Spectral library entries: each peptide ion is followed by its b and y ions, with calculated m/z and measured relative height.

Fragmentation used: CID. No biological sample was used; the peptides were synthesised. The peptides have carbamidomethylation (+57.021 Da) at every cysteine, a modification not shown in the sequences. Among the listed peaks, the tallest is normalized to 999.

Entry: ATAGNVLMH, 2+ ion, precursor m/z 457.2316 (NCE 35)
156.077,"253" <y1>
173.092,"258" <b2>
244.129,"20" <b3>
287.117,"96" <y2>
301.151,"41" <b4>
307.160,"10" <y5^2+>
371.189,"255" <y7^2+>
400.201,"440" <y3>
415.194,"64" <b5>
421.713,"258" <y8^2+>
499.270,"185" <y4>
514.262,"108" <b6>
613.313,"137" <y5>
627.346,"30" <b7>
670.334,"340" <y6>
741.371,"999" <y7>
758.387,"144" <b8>
842.419,"11" <y8>

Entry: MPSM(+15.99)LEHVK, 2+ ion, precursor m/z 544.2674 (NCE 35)
229.101,"57" <b2>
246.181,"57" <y2>
313.187,"20" <y5^2+>
316.133,"41" <b3>
383.240,"114" <y3>
386.705,"14" <y6^2+>
421.680,"188" <b7^2+>
430.221,"311" <y7^2+>
463.168,"79" <b4>
471.215,"226" <b8^2+>
478.747,"959" <y8^2+>
512.283,"999" <y4>
576.252,"44" <b5>
625.367,"136" <y5>
705.295,"82" <b6>
772.402,"63" <y6>
842.354,"147" <b7>
859.434,"248" <y7>
941.422,"294" <b8>
956.487,"238" <y8>

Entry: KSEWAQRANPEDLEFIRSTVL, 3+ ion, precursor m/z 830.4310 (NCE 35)
266.132,"1" <b4^2+>
288.179,"3" <y5^2+>
332.218,"2" <y3>
345.177,"18" <b3>
365.680,"7" <b6^2+>
418.255,"2" <y7^2+>
419.250,"3" <y4>
443.730,"8" <b7^2+>
479.249,"15" <b8^2+>
531.256,"17" <b4>
536.270,"122" <b9^2+>
539.319,"6" <y9^2+>
575.351,"96" <y5>
602.293,"25" <b5>
649.318,"116" <b11^2+>
661.354,"13" <y11^2+>
688.435,"105" <y6>
706.831,"524" <b12^2+>
709.880,"94" <y12^2+>
730.352,"17" <b6>
763.373,"176" <b13^2+>
802.420,"37" <y14^2+>
835.504,"144" <y7>
880.471,"53" <y15^2+>
886.453,"12" <b7>
901.429,"112" <b15^2+>
944.500,"133" <y16^2+>
957.490,"80" <b8>
957.971,"80" <b16^2+>
964.546,"182" <y8>
980.018,"240" <y17^2+>
1036.021,"57" <b17^2+>
1071.533,"139" <b9>
1073.058,"239" <y18^2+>
1077.630,"344" <y9>
1079.537,"78" <b18^2+>
1130.061,"88" <b19^2+>
1137.579,"305" <y19^2+>
1168.586,"3" <b10>
1179.595,"128" <b20^2+>
1181.095,"999" <y20^2+>
1192.657,"120" <y10>
1297.628,"9" <b11>
1321.700,"13" <y11>
1412.655,"14" <b12>
1418.753,"63" <y12>
1525.739,"1" <b13>
1532.796,"11" <y13>
1603.833,"4" <y14>
1654.782,"2" <b14>
1759.934,"1" <y15>

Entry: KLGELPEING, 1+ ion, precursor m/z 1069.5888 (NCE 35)
303.166,"5" <y3>
428.250,"25" <b4>
432.209,"6" <y4>
529.262,"431" <y5>
541.334,"547" <b5>
638.387,"56" <b6>
642.346,"209" <y6>
767.430,"297" <b7>
771.388,"9" <y7>
828.410,"46" <y8>
880.514,"999" <b8>
941.494,"127" <y9>
994.557,"545" <b9>

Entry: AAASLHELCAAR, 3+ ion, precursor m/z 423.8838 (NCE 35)
143.081,"590" <b2>
159.100,"13" <y3^2+>
175.119,"32" <y1>
214.119,"141" <b3>
239.116,"41" <y4^2+>
246.156,"47" <y2>
276.150,"25" <b6^2+>
295.658,"18" <y5^2+>
301.151,"86" <b4>
317.193,"147" <y3>
340.672,"33" <b7^2+>
360.179,"12" <y6^2+>
397.214,"153" <b8^2+>
414.235,"123" <b5>
428.708,"88" <y7^2+>
477.224,"384" <y4>
477.229,"384" <b9^2+>
485.250,"344" <y8^2+>
512.748,"40" <b10^2+>
528.766,"999" <y9^2+>
548.266,"11" <b11^2+>
551.294,"31" <b6>
564.285,"85" <y10^2+>
599.803,"598" <y11^2+>
680.336,"17" <b7>
719.350,"47" <y6>
793.420,"29" <b8>
856.409,"10" <y7>
953.451,"7" <b9>
1024.488,"1" <b10>